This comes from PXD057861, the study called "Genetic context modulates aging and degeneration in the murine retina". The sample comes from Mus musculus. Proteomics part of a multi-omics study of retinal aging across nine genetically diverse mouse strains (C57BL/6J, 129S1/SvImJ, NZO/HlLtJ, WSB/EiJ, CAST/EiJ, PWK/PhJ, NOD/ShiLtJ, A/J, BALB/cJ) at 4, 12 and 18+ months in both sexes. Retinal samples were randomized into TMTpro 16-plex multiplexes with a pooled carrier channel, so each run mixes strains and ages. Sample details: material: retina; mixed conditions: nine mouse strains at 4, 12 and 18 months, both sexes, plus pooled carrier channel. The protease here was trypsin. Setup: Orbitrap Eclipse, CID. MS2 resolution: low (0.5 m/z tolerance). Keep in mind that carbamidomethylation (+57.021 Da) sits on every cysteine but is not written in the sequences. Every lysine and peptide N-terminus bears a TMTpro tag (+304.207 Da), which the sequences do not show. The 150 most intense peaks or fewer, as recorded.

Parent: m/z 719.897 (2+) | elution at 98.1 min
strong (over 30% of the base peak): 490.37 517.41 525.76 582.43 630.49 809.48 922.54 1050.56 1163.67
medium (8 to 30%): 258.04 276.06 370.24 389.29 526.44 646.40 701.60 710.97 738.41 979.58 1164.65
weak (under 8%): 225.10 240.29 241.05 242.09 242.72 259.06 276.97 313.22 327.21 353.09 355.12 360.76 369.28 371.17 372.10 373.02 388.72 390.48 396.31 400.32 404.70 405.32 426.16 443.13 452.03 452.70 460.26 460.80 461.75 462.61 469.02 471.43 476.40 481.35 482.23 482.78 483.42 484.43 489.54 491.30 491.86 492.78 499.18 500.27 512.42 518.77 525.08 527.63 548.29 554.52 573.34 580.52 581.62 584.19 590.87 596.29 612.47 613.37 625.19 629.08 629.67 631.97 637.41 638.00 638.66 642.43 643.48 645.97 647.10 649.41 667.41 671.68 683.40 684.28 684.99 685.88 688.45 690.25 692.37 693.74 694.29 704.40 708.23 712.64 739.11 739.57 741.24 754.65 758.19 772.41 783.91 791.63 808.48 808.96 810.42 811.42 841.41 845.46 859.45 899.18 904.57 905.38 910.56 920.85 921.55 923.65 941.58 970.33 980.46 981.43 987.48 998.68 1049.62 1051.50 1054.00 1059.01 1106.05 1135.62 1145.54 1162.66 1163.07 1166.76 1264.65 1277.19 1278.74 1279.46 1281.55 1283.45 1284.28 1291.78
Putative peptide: FQSAAIGALQE
Probability correct: 0.99
Mods: only the fixed ones
Monoisotopic mass: 1437.7788 Da
Share of listed intensity explained: 56%
Bonds covered: 8 of 10
Termini: one end was not made by the enzyme
Residues the ladder does not order: F1-Q2, Q10-E11
Annotated peaks: [(276.06, "y(2)+"), (389.29, "y(3)+"), (460.26, "y(4)+"), (517.41, "y(5)+"), (630.49, "y(6)+"), (859.45, "y(9)+"), (580.52, "b(2)+"), (667.41, "b(3)+"), (738.41, "b(4)+"), (809.48, "b(5)+"), (922.54, "b(6)+"), (979.58, "b(7)+"), (1050.56, "b(8)+"), (1163.67, "b(9)+"), (258.04, "y(2)-H2O+"), (372.10, "y(3)-NH3+"), (500.27, "y(5)-NH3+"), (613.37, "y(6)-NH3+"), (710.97, "precursor-H2O++"), (373.02, "y(3)-NH3+ M+1"), (390.48, "y(3)+ M+1"), (581.62, "b(2)+ M+1"), (810.42, "b(5)+ M+1"), (923.65, "b(6)+ M+1"), (980.46, "b(7)+ M+1"), (1051.50, "b(8)+ M+1"), (1164.65, "b(9)+ M+1")]